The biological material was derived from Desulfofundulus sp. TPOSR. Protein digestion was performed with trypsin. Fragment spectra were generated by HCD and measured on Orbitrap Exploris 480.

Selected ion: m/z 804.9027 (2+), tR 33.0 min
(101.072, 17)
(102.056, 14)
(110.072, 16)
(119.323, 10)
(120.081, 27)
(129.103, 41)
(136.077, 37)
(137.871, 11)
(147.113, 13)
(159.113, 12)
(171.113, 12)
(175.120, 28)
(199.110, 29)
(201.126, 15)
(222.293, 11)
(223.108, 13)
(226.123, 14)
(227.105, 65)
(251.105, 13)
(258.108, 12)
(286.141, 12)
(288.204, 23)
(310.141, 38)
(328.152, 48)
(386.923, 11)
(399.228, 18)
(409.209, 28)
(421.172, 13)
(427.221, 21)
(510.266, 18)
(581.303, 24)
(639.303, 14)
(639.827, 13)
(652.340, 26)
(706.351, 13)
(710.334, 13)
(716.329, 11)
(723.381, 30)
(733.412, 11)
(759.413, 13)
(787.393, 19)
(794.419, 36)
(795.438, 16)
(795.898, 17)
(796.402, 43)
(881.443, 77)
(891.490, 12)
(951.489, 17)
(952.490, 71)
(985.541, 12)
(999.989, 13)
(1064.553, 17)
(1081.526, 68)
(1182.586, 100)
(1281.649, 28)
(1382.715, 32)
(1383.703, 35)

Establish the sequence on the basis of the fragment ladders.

Neutral mass 1607.791 Da (precursor m/z 804.9027, 2+).

Reading from the C-terminal end, the y series starts at water plus a proton (19.018):
y1 175.120: +156.102 = R
y ion 581.303: +406.183 = a stretch of undetermined residues
y ion 652.340: +71.037 = A
y ion 723.381: +71.041 = A
y ion 794.419: +71.038 = A
y ion 881.443: +87.024 = S
y ion 952.490: +71.047 = A
y ion 1081.526: +129.036 = E
y ion 1182.586: +101.060 = T
y ion 1281.649: +99.063 = V
y ion 1382.715: +101.066 = T
Mass difference, last y ion to MH+: 226.08 = a gap that fits E + P (order open)

b ions, from the N-terminus, starting at a proton (1.007):
b2 227.105: +226.098 = a gap that fits E + P (order open)
b3 328.152: +101.047 = T
b4 427.221: +99.069 = V

Together the steps give [226.098]TVTEASAAA[406.183]R, with each open stretch written as its mass.

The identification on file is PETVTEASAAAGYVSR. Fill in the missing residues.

- PE: calculated 226.095, observed 226.098
- GYVS: calculated 406.185, observed 406.183
Whole peptide: calculated 1607.779 Da, measured 1607.791.

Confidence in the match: confident
Explained peaks:
102.06  E immonium
136.08  Y immonium
175.12  y1+
199.11  a2+
201.13  int(TV)
227.11  b2+
310.14  b3-H2O+
328.15  b3+
399.23  a4+
409.21  b4-H2O+
427.22  b4+
510.27  b5-H2O+
581.30  y5+
639.30  b6-H2O+
652.34  y6+
706.35  y7-NH3+
710.33  b7-H2O+
723.38  y7+
794.42  y8+
795.90  prec-H2O++
796.40  prec-NH3++
881.44  y9+
952.49  y10+
1081.53  y11+
1182.59  y12+
1281.65  y13+
1382.72  y14+